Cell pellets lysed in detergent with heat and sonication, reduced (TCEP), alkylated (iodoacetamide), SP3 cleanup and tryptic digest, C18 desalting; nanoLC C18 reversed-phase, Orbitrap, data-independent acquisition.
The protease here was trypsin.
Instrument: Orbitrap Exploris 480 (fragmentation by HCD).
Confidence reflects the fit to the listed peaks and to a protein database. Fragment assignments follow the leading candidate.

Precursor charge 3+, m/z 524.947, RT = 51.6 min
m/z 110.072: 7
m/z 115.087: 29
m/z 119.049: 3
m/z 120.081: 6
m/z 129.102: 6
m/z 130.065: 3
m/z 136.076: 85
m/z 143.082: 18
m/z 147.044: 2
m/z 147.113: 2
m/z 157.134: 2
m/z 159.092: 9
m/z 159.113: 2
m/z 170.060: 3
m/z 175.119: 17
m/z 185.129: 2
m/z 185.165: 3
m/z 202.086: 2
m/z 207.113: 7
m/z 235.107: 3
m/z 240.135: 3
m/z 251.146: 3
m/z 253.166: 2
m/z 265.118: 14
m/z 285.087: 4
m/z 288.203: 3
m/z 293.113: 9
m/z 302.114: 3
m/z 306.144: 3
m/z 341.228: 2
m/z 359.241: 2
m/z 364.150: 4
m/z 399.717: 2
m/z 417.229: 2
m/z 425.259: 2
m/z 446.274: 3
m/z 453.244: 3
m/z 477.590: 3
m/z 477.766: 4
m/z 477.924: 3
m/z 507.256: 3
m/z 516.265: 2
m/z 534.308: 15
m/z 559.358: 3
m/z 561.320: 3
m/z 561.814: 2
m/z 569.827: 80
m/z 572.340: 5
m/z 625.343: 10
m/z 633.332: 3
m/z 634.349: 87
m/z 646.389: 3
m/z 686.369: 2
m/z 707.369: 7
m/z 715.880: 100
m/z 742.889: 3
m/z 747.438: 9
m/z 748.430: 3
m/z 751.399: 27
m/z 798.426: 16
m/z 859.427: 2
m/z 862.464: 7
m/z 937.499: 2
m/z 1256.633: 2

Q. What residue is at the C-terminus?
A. The residue is arginine (R).

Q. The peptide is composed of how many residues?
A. Length: 13 residues.

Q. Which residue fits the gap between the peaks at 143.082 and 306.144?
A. The gap comes to 163.062. The residue that fits is tyrosine (Y), residue mass 163.063.

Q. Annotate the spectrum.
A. 175.12 is y1 +R | 288.20 is y2 +L | 425.26 is y3 +H | 798.43 is y6 +PEF | 399.72 is y6^2 | 477.77 is y7^2 +R | 534.31 is y8^2 +L | 569.83 is y9^2 +A | 634.35 is y10^2 +E | 715.88 is y11^2 +Y | 477.59 is y11^3 | 751.40 is y12^2 +A | 143.08 is b2 +AA | 306.14 is b3 +Y | 937.50 is y7-NH3 | 561.32 is y9-NH3^2 | 625.34 is y10-H2O^2 | 707.37 is y11-NH3^2 | 742.89 is y12-NH3^2 | 115.09 is a2 | 157.13 is internal AL-CO | 185.13 is internal AL | 207.11 is internal AY-CO | 235.11 is internal AY | 265.12 is internal YE-CO | 293.11 is internal YE | 341.23 is internal ALR | 364.15 is internal AYE | 110.07 is imm. H | 120.08 is imm. F | 136.08 is imm. Y | 477.92 is y11^3+i

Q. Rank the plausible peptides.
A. AAYEALRPEFHLR [confident]
Likely interfering peptide: WDTSSLIAR, charge 2, m/z 524.77; its peaks: 302.11 is b2 | 359.24 is y3 | 559.36 is y5 | 646.39 is y6 | 747.44 is y7 | 862.46 is y8